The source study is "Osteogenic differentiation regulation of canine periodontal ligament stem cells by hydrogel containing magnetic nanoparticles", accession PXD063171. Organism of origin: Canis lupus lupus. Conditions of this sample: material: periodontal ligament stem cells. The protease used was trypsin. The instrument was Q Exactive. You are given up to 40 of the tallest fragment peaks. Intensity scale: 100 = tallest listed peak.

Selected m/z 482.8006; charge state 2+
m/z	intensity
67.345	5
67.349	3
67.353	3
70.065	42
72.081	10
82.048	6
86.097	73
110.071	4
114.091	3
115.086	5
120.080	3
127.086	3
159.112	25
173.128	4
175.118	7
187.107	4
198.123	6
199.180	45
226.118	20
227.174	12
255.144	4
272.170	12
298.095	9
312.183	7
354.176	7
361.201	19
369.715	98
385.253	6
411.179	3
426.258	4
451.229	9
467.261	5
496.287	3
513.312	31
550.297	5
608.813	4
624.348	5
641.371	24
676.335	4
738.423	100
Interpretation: ILPQQLPR - 99%
PTMs: none; Elemental formula: C44H77N13O11; Calculated mass: 963.5866 Da; Precursor error: +0.1 ppm; Bond coverage: 7 of 7; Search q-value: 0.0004; Measured neutral mass: 963.587 Da
Identified fragments:
70.07,Imm-P
86.10,Imm-L/I
175.12,y1
198.12,internal-PQ-CO
199.18,a2
226.12,internal-PQ
227.17,b2
255.14,y2-NH3
272.17,y2
354.18,internal-PQQ
361.20,y6-NH3++
369.72,y6++
385.25,y3
426.26,y7++
467.26,internal-LPQQ
496.29,y4-NH3
513.31,y4
624.35,y5-NH3
641.37,y5
738.42,y6